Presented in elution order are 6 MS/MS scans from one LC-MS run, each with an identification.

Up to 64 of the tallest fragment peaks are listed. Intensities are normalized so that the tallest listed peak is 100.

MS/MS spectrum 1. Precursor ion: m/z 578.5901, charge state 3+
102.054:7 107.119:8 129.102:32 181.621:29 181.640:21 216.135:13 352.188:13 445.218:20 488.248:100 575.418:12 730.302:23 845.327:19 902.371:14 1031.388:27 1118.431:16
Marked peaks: y4 at 488.248, y6^2+ at 352.188, y8^2+ at 445.218, b6 at 730.302, b7 at 845.327, b9 at 1031.388, b10 at 1118.431, int SK at 216.135, imm(E) at 102.054
Ranking:
1) DRVEDDDGESKPSER, probability 0.90

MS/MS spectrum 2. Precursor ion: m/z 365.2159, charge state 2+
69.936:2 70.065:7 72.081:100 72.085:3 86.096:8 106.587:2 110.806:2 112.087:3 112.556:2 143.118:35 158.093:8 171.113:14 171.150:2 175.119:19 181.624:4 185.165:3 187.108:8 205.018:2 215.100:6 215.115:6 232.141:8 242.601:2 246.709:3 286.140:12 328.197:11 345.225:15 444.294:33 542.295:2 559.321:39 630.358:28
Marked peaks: y1 at 175.119, y2 at 232.141, y3 at 345.225, y4 at 444.294, y5 at 559.321, y6 at 630.358, b2 at 171.113, b3 at 286.140, y1-17 at 158.093, y2-17 at 215.115, y3-17 at 328.197, y5-17 at 542.295, a2 at 143.118, imm(V) at 72.081, imm(L/I) at 86.096, imm(R-17) at 112.087
Ranking:
1) VADVLGR, probability 0.99

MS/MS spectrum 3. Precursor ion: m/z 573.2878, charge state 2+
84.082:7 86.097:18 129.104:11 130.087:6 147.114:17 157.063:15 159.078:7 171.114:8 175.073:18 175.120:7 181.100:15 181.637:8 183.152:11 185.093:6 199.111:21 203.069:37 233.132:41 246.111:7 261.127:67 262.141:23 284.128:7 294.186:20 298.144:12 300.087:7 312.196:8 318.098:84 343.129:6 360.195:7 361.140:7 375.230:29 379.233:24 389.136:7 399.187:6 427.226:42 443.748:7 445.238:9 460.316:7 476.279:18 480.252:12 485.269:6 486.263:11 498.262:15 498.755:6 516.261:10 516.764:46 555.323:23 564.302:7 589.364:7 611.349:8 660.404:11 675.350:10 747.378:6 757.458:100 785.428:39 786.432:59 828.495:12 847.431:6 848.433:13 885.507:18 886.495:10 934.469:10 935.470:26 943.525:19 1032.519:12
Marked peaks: y1 at 147.114, y4 at 460.316, y5 at 589.364, y6 at 660.404, y7 at 757.458, y7^2+ at 379.233, y8 at 828.495, y9 at 943.525, b2 at 203.069, b3 at 318.098, b4 at 389.136, y1-18 at 129.104, y1-17 at 130.087, b3-18 at 300.087, a2 at 175.073, a4 at 361.140, int DAP at 284.128, int PAE at 298.144, int PAETV at 498.262, int PAETVL at 611.349, imm(K-17) at 84.082, imm(L/I) at 86.097
Ranking:
1) SDDAPAETVLK, probability 0.99

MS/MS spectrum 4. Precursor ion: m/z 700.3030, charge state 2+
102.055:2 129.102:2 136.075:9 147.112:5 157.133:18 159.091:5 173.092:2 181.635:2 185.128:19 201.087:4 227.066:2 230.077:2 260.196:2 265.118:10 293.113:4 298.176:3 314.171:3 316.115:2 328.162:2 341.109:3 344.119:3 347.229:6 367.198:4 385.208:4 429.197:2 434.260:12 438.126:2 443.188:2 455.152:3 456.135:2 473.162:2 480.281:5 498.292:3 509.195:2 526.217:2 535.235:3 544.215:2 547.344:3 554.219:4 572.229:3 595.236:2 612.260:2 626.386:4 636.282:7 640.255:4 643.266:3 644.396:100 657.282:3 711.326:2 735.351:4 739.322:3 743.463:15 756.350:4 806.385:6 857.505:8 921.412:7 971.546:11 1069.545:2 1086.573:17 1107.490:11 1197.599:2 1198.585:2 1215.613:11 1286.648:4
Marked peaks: y1 at 147.112, y5 at 535.235, y6 at 636.282, y7 at 735.351, y8 at 806.385, y9 at 921.412, y10 at 1107.490, b2 at 293.113, y1-18 at 129.102, a2 at 265.118, imm(E) at 102.055, imm(Y) at 136.075, imm(W) at 159.091
Ranking:
1) YEWDAVTGDSEK, probability 0.99
Further peaks fit a co-eluting peptide: LAEDNNVPLSSIK, 2+, precursor 700.37. Ions: b2 at 185.128, y2 at 260.196, b3 at 314.171, y3 at 347.229, b4 at 429.197, y4 at 434.260, y5 at 547.344, y6 at 644.396, b6 at 657.282, y7 at 743.463, b7 at 756.350, y8 at 857.505, y9 at 971.546, y10 at 1086.573, y11 at 1215.613, y12 at 1286.648

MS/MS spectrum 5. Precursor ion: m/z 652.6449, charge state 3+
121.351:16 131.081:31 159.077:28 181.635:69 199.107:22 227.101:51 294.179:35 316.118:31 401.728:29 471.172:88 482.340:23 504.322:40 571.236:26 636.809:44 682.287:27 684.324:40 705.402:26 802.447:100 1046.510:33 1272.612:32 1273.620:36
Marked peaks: y2 at 294.179, y4 at 504.322, y6 at 705.402, y7 at 802.447, y7^2+ at 401.728, y9 at 1046.510, y11 at 1272.612, y11^2+ at 636.809, b2 at 159.077, b6 at 571.236, b7 at 684.324, a2 at 131.081, int EP-28 at 199.107, int EP at 227.101, int PEED at 471.172, y11 13C at 1273.620
Ranking:
1) SAGEEPLPEEDPSNPIFK, probability 0.90

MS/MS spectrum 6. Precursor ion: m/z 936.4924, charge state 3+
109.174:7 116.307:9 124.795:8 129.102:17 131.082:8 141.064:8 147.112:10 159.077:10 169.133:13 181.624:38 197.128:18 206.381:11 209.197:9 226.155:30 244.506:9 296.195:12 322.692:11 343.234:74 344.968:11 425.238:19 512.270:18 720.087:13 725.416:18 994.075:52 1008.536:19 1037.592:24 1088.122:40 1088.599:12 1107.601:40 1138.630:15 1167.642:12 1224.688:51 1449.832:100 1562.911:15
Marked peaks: y1 at 147.112, y3 at 343.234, y12 at 1224.688, y14 at 1449.832, y14^2+ at 725.416, y15 at 1562.911, y19^2+ at 994.075, y20^2+ at 1037.592, y21^2+ at 1088.122, y22^2+ at 1138.630, b2 at 159.077, y1-18 at 129.102, b2-18 at 141.064, a2 at 131.082, int PV-28 at 169.133, int PV at 197.128, int PK at 226.155, int PVV at 296.195, int PVVE at 425.238
Ranking:
1) ASSDNGTTSPVVEIPKPASVAVEEVPVK, probability 0.90

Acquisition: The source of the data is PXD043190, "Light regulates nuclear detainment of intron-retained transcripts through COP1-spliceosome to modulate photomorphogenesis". Source species: Arabidopsis thaliana. Conditions of this sample: genotype: DCS1 overexpression (YFP tag); treatment: immunoprecipitation bait DCS1 (YFP tag). Digestion protease: trypsin. MS instrument: Orbitrap Fusion | fragmentation: HCD.